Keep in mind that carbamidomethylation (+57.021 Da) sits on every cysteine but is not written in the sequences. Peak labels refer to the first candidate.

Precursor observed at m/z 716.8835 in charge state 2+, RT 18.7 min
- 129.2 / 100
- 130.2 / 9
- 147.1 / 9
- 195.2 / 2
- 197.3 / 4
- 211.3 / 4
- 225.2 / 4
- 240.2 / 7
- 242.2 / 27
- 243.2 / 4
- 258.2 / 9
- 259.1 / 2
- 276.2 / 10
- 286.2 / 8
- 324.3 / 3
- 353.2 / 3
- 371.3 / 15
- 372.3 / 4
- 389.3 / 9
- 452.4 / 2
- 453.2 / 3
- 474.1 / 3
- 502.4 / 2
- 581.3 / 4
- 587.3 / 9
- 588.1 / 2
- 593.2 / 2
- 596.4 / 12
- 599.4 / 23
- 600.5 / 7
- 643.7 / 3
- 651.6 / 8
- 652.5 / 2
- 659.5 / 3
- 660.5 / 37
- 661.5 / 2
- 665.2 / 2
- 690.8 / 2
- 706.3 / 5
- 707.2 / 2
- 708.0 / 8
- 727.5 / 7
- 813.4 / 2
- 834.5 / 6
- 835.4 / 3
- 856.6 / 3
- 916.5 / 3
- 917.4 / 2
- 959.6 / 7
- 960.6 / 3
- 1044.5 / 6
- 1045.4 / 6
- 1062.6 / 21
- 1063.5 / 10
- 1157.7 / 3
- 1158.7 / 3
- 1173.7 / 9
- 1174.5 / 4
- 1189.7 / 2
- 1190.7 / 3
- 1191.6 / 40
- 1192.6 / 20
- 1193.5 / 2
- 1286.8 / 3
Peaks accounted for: 129.2: y1-H2O | 147.1: y1 | 225.2: b2-NH3 | 242.2: b2 | 258.2: y2-H2O | 276.2: y2 | 353.2: b3-H2O | 371.3: b3 | 372.3: b3 isotope | 587.3: y11-H2O(2+) | 596.4: y11(2+) | 660.5: y12(2+) | 708.0: p-H2O(2+) | 1062.6: y10 | 1063.5: y10 isotope | 1157.7: b11 | 1158.7: b11 isotope | 1173.7: y11-H2O | 1191.6: y11 | 1192.6: y11 isotope | 1286.8: b12
ID: LQEMAGKRSGVEK
Estimated confidence: secure, 99%
Molecular formula: C59H105N19O20S
Calculated mass: 1431.7504 Da
Share of listed intensity explained: 65%
Backbone bonds with an ion: 5 of 12
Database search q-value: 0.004
Taxon: Homo sapiens
Neutral mass: 1431.752 Da
Order not shown by the fragments: M4-V11

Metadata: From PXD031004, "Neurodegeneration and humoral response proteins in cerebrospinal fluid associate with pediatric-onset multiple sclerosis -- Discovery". Taxon: Homo sapiens. Sample conditions: material: cerebrospinal fluid; time: first demyelinating attack. Protease used: trypsin. MS used: Orbitrap Fusion. The fragment scans are low resolution (about ±0.5 m/z).